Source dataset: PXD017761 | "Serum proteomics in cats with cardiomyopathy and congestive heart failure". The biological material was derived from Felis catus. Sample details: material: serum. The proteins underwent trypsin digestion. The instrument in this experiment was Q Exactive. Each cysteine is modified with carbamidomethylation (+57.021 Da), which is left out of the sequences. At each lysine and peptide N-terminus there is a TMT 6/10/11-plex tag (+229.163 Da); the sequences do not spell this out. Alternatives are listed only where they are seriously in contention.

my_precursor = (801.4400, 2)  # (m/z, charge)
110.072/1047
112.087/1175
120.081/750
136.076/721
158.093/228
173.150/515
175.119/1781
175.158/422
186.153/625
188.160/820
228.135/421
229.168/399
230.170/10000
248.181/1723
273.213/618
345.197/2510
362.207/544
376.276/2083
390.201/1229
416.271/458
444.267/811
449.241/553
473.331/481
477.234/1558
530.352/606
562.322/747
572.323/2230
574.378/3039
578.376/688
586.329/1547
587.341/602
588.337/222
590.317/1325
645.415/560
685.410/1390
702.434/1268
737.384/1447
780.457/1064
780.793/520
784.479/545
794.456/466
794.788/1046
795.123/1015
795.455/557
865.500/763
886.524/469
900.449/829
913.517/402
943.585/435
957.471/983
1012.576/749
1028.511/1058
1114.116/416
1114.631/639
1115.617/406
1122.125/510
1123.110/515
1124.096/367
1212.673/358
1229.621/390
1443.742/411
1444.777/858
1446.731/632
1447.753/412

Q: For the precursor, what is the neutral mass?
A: That works out to 1600.865 Da: (m/z − 1.00728) × 2.

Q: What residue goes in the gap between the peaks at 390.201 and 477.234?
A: With a residue mass of 87.032, serine (S) matches the gap of 87.033.

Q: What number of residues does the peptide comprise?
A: The peptide has 10 residues.

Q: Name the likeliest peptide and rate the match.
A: CSIFYGAPTK (prob. 0.99)

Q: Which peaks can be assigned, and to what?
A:
120.081,Imm-F
136.076,Imm-Y
230.170,whole tag
362.207,a1
376.276,y1
390.201,b1
449.241,a2
477.234,b2
562.322,a3
574.378,y3
590.317,b3
645.415,y4
685.410,y5-NH3
702.434,y5
737.384,b4
865.500,y6
900.449,b5
957.471,b6
1012.576,y7
1028.511,b7
1212.673,y9

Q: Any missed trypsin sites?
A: No, none.